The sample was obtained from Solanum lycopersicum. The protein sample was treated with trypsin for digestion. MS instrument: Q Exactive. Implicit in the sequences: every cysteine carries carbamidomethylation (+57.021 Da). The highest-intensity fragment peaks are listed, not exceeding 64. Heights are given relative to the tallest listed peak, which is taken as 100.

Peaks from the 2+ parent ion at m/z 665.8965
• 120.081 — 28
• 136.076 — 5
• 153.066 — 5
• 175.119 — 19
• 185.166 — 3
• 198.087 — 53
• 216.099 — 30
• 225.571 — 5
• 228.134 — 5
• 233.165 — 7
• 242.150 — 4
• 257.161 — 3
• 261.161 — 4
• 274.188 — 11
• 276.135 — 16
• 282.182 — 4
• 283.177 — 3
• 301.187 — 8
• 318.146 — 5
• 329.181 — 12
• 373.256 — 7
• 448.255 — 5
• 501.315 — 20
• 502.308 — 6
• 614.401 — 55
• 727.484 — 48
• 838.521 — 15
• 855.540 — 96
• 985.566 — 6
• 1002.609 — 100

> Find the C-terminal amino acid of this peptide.
Arginine (R)

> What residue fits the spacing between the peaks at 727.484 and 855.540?
The spacing comes out at 128.056. That corresponds to glutamine (Q), residue mass 128.059.

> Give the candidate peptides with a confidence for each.
1. GSALFQILQVVR, almost certain

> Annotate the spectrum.
imm F (120.081) | y1 (175.119) | b3-H2O (198.087) | b3 (216.099) | internal-QV (228.134) | internal-LF-CO (233.165) | internal-QI (242.150) | y2-NH3 (257.161) | internal-LF (261.161) | y2 (274.188) | internal-FQ (276.135) | a4 (301.187) | b4 (329.181) | y3 (373.256) | y4 (501.315) | y5 (614.401) | y6 (727.484) | y7-NH3 (838.521) | y7 (855.540) | y8 (1002.609)

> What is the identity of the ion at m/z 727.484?
The signal at m/z 727.484 corresponds to y6, namely the last 6 residues (ILQVVR), charge 1+.

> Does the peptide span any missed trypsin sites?
Zero missed sites.

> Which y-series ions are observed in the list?
y1, y2, y3, y4, y5, y6, y7 and y8.

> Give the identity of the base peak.
Identity of m/z 1002.609: y8 - the last 8 residues (FQILQVVR), charge 1+.